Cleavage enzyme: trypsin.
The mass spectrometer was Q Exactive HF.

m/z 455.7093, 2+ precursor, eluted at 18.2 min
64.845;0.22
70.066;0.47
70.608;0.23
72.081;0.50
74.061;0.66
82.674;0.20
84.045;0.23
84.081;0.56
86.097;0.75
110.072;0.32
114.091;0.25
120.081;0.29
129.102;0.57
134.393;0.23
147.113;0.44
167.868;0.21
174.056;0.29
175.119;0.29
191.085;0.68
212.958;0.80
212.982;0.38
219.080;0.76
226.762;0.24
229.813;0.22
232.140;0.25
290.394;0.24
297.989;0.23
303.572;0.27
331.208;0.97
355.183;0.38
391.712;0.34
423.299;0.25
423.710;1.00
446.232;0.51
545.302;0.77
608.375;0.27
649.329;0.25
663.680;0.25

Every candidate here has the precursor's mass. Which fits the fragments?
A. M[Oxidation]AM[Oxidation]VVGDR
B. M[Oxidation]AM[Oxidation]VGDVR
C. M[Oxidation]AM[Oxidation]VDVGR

Final answer: C, M[Oxidation]AM[Oxidation]VDVGR. Number of matched b and y ions: 4 for A, 4 for B and 6 for C.

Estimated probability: 99%
Peaks accounted for: 175.119 is y1 +R, 232.140 is y2 +G, 331.208 is y3 +V, 446.232 is y4 +D, 545.302 is y5 +V, 219.080 is b2 +M[Oxidation]A, 191.085 is a2, 423.710 is p-CH4SO^2, 72.081 is imm(V)